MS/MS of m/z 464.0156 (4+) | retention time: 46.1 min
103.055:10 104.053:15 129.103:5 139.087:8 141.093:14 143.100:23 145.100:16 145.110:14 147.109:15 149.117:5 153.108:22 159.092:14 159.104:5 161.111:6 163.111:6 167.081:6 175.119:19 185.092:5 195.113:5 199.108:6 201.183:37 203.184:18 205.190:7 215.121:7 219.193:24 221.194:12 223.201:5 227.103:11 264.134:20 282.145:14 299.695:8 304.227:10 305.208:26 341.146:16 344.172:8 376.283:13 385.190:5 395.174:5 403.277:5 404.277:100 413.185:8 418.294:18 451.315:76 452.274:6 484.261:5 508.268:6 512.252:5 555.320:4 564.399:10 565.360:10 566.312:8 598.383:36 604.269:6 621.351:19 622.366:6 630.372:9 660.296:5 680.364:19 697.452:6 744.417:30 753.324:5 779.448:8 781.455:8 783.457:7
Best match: [iTRAQ8plex]-VPENPPSMVFK[iTRAQ8plex]
Confidence in the match: secure
Modified residues: an iTRAQ 8-plex tag on the N-terminus and an iTRAQ 8-plex tag on K11
Calculated monoisotopic mass: 1852.0378 Da
Precursor mass error: -2.4 ppm
Share of listed intensity explained: 44%
Bonds covered: 6 of 10
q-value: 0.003
Protein match: Transgelin (TAGLN, Q01995)
Position in protein: 79-89
Taxon: Homo sapiens
Observed mass: 1852.033 Da
Order not fixed by the main ion series: P2-E3, P5-M8
Annotated peaks:
m/z 104.053: imm. M
m/z 264.134: internal PPS-H2O
m/z 282.145: internal PPS
m/z 299.695: y2++
m/z 305.208: cleaved tag
m/z 341.146: internal PEN
m/z 376.283: a1
m/z 404.277: b1
m/z 413.185: internal PPSM
m/z 451.315: y1
m/z 512.252: internal PPSMV
m/z 555.320: y7++
m/z 598.383: y2
m/z 630.372: b3
m/z 697.452: y3
m/z 744.417: b4

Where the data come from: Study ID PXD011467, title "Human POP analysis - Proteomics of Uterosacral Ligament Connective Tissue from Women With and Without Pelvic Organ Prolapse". Sample organism: Homo sapiens. Enzyme: trypsin. Instrument: Q Exactive.